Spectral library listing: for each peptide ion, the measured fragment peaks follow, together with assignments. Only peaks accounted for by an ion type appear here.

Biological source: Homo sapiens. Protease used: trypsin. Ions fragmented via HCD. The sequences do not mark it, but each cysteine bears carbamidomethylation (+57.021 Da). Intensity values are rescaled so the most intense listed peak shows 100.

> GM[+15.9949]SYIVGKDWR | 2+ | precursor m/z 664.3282
• 136.075/10 Imm-Y
• 175.118/8 y1+
• 186.123/7 internal-GK
• 205.065/13 b2+
• 223.108/1 internal-SY-CO
• 228.098/2 b3-CH4SO+
• 251.103/3 internal-SY
• 274.084/10 b3-H2O+
• 292.094/11 b3+
• 361.198/100 y2+
• 391.159/2 b4-CH4SO+
• 427.164/3 a4+
• 437.147/10 b4-H2O+
• 455.155/2 b4+
• 476.228/4 y3+
• 540.246/4 a5+
• 562.297/6 y9++
• 568.240/2 b5+
• 604.312/8 y4+
• 632.328/27 parent-CH4SO++
• 661.341/37 y5+
• 760.411/47 y6+
• 873.491/29 y7+
• 967.452/17 b9+
• 1036.562/9 y8+
• 1123.586/16 y9+
Assignment confidence: firm